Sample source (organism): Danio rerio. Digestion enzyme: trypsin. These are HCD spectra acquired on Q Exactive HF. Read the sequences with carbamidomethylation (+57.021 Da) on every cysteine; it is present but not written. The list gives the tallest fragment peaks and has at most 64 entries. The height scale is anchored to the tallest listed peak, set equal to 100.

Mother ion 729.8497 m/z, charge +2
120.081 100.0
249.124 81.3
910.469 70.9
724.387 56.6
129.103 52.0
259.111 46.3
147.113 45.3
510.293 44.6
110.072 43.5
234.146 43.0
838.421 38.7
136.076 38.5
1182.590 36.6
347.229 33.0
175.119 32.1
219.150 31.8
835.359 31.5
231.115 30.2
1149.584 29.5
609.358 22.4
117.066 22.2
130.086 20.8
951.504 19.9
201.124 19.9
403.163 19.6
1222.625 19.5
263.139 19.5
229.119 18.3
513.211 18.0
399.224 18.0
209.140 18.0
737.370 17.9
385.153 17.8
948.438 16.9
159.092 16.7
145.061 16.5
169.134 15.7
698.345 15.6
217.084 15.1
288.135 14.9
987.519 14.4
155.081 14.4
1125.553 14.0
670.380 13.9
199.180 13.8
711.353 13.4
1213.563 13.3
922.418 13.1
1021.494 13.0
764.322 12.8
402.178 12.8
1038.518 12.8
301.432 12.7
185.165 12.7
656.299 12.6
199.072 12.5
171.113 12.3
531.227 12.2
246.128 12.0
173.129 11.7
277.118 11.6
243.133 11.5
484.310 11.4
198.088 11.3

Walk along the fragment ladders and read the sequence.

Converting the precursor at m/z 729.8497 (2+) to neutral mass gives 1457.685 Da.

Starting from water plus a proton (19.018), the y series reads from the C-terminus:
y1 147.113: +128.095 = K
y2 234.146: +87.033 = S
y3 347.229: +113.083 = L/I
y4 510.293: +163.064 = Y
y5 609.358: +99.065 = V
y6 724.387: +115.029 = D
y7 910.469: +186.082 = W
y8 1038.518: +128.049 = Q
y9 1125.553: +87.035 = S
y10 1182.590: +57.037 = G
From the last y ion up to MH+: 276.10 = a gap (could be E + F, in either order)

Partial sequence: [gap 276.10]GSQWDVYLSK. L stands for leucine or isoleucine, which have the same mass.

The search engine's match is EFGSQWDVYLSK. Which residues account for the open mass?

EF accounts for the 276.10 gap (calc. 276.111).
Total: 1457.683 Da calculated, 1457.685 Da from the precursor.

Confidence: 99%
Marked peaks: 120.081: immonium F; 249.124: a2; 910.469: y7; 724.387: y6; 129.103: y1-H2O; 259.111: b2-H2O; 147.113: y1; 510.293: y4; 234.146: y2; 136.076: immonium Y; 1182.590: y10; 347.229: y3; 609.358: y5; 117.066: GS-CO internal; 130.086: y1-NH3; 201.124: LS internal; 403.163: b4-H2O; 263.139: VY internal; 159.092: immonium W; 145.061: GS internal; 1125.553: y9; 1021.494: y8-NH3; 402.178: SQW internal; 1038.518: y8; 531.227: b5-H2O; 173.129: LS-CO internal; 277.118: b2